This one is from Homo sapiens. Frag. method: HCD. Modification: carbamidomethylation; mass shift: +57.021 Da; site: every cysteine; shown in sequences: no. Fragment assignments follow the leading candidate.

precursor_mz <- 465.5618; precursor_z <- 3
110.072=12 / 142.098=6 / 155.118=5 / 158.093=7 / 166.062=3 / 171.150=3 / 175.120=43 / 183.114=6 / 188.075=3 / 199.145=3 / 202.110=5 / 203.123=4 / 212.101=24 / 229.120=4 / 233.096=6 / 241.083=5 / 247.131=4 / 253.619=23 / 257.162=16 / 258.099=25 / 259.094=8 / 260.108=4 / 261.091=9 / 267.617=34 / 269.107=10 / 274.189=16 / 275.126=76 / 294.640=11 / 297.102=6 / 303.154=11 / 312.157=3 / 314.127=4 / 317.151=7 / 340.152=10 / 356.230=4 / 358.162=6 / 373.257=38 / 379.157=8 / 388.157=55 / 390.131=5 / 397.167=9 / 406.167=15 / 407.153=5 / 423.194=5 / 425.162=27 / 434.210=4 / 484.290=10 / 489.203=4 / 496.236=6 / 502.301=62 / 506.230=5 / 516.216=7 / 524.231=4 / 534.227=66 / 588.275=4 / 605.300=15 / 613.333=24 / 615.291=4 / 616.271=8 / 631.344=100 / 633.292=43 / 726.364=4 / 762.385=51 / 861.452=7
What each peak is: {"y1+": 175.120, "y2+": 274.189, "y3+": 373.257, "y4+": 502.301, "y5+": 631.344, "y6+": 762.385, "y7+": 861.452, "b2+": 275.126, "b3+": 406.167, "b4+": 534.227, "b4++": 267.617, "b5+": 633.292, "b5++": 317.151, "y1-NH3+": 158.093, "y2-NH3+": 257.162, "y3-NH3+": 356.230, "y4-H2O+": 484.290, "y5-H2O+": 613.333, "b3-H2O+": 388.157, "b4-H2O+": 516.216, "b5-H2O+": 615.291, "b5-NH3+": 616.271, "a2+": 247.131, "a4+": 506.230, "a5+": 605.300, "internal VV-CO": 171.150, "internal VV": 199.145, "internal EV": 229.120, "internal ME-CO": 233.096, "internal EE-H2O": 241.083, "internal EE": 259.094, "internal MQ": 260.108, "internal ME": 261.091, "internal HM": 269.107, "internal EEV-H2O": 340.152, "internal EEV": 358.162, "internal MEE": 390.131, "internal HMQ": 397.167, "internal VMEE": 489.203, "internal HMQV": 496.236, "imm. H": 110.072}
Best hit: HHMQVMEEVVR (very strong)
Mods: none; Formula: C58H95N19O17S2; Bond coverage: 9 of 10; Organism: Homo sapiens; Stretches of unproven order: none